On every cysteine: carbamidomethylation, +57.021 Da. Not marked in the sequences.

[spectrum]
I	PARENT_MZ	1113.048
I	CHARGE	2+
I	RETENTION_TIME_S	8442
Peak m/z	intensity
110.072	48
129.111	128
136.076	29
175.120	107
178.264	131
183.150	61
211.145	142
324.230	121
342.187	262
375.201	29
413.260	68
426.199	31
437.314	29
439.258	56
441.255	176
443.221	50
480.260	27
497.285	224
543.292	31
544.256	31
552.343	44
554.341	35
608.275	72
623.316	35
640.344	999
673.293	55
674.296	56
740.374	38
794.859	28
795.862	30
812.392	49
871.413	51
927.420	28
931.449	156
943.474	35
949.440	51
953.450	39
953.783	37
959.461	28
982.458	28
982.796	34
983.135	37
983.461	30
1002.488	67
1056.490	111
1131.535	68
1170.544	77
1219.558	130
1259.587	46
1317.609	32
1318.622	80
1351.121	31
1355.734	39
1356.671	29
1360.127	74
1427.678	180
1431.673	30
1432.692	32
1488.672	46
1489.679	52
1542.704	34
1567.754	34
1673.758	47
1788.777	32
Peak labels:
175.120 → y1
183.150 → a2
211.145 → b2
324.230 → b3
375.201 → y3
437.314 → b4
439.258 → internal-PLID
543.292 → y5
552.343 → b5
623.316 → y6-NH3
640.344 → y6
812.392 → y8
927.420 → y9
1170.544 → y12
1317.609 → y13
1488.672 → y15
1489.679 → y15 isotope
1567.754 → b16-H2O
1673.758 → y17
1788.777 → y18
Best hit: LPLIDGQGNFGSVDGDPPAAER
Confidence in the match: 0.99
Modifications: none | Elemental formula: C96H149N27O34 | Calculated monoisotopic mass: 2224.0760 Da | Backbone bonds with an ion: 13 of 21 | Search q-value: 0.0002 | Source protein: DNA gyrase subunit A (gyrA, Q2K8E2) | Residues: 75-96 | Organism: Rhizobium etli | Observed mass: 2224.081 Da | Stretches of unproven order: L1-P2, G6-Q7, G8-N9, G11-V13, G15-D16, P18-A19, A20-E21

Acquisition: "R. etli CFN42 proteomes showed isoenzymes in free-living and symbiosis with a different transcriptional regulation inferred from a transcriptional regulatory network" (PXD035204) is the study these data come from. The specimen is from Rhizobium etli CFN 42. Experimental condition: strain: CFN42; material: bacteroids from root nodules; setting: symbiosis with Phaseolus vulgaris; time: 18 days post-inoculation. Digestion was done with trypsin. Spectra from LTQ, fragmentation method HCD.